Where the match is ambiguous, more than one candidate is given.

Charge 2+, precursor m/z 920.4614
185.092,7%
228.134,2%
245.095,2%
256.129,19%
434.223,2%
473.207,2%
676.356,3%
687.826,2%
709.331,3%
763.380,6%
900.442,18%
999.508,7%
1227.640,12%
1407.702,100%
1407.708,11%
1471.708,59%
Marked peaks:
| m/z | ion |
|---|---|
| 434.223 | y4 |
| 676.356 | y6 +IE |
| 763.380 | y7 +S |
| 900.442 | y8 +H |
| 999.508 | y9 +V |
| 687.826 | y12++ +M[+15.9949]VE |
| 1471.708 | y13 +P |
| 185.092 | b2 +[+42.0106]-AA |
| 256.129 | b3 +A |
| 1407.708 | y13-CH4SO |
| 228.134 | a3 |
| 245.095 | int. PM[+15.9949] |
| 473.207 | int. PM[+15.9949]VE |
| 709.331 | int. PM[+15.9949]VEVH |
Interpretation: [+42.0106]-AAAIPM[+15.9949]VEVHSIETGEK, probability 0.99
Modifications: acetylation on the N-terminus and oxidation on M6; Molecular formula: C79H130N20O28S; Calculated mass: 1838.9084 Da; Error: -0.1 ppm; Protein match: Large ribosomal subunit protein uL4 C-terminal domain-containing protein (CHLRE_09g397697v5, A8J0I0)

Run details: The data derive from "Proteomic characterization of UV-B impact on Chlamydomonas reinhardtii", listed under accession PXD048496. Material from Chlamydomonas reinhardtii was analysed. Conditions of this sample: material: cells, membrane-enriched pellet; treatment: control (UV-B blocked); time: 16 h; medium: High Salt Medium. Peptides were generated by digestion with trypsin. The instrument used was Q Exactive HF.